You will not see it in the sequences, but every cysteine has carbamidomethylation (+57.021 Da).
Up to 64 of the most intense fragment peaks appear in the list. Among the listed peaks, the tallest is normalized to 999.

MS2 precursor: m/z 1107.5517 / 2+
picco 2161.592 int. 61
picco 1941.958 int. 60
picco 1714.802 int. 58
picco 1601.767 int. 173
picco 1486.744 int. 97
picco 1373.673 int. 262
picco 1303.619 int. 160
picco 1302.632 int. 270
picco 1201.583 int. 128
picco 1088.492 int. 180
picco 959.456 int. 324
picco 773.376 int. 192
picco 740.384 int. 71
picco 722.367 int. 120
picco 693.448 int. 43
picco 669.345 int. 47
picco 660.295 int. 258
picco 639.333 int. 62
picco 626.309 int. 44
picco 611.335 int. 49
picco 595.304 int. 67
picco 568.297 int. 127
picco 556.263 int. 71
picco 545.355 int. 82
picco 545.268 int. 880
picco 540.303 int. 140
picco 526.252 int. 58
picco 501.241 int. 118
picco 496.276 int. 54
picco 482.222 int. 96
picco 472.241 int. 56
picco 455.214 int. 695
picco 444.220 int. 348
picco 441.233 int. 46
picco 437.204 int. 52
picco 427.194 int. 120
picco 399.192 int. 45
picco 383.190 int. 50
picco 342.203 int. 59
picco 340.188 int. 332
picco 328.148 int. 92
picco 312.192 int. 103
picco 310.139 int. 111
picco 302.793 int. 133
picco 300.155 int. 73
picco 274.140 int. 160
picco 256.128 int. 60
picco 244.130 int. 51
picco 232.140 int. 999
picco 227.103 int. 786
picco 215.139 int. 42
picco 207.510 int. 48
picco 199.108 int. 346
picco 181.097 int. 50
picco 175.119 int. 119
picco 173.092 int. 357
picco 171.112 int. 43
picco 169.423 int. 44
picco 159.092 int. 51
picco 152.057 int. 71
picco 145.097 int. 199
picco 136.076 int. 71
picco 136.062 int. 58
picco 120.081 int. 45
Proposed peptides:
1) TATPEIDLATLEWIDTPDGR | high, 99%
Modifications: none
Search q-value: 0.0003
Stretches of unproven order: T1-A2, P4-I6, P17-D18
Interpreted peaks: {"175.119": "y1", "232.140": "y2", "444.220": "y4", "545.268": "y5", "660.295": "y6", "773.376": "y7", "959.456": "y8", "1088.492": "y9", "1201.583": "y10", "1302.632": "y11", "1373.673": "y12", "1486.744": "y13", "1601.767": "y14", "173.092": "b2", "274.140": "b3", "427.194": "y4-NH3", "256.128": "b3-H2O", "482.222": "b5-H2O", "595.304": "b6-H2O", "145.097": "a2", "171.112": "int(TP-CO)", "181.097": "int(TP-H2O)", "199.108": "int(TP)", "215.139": "int(TL)", "227.103": "int(PE)", "300.155": "int(DLA)", "310.139": "int(TPE-H2O)", "328.148": "int(TPE)", "340.188": "int(PEI)", "342.203": "int(IDL)", "441.233": "int(TPEI)", "455.214": "int(PEID)", "568.297": "int(PEIDL)", "639.333": "int(PEIDLA)", "159.092": "Imm-W"}

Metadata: The peptides come from proteins digested with trypsin. Note that the instrument was Q Exactive HF.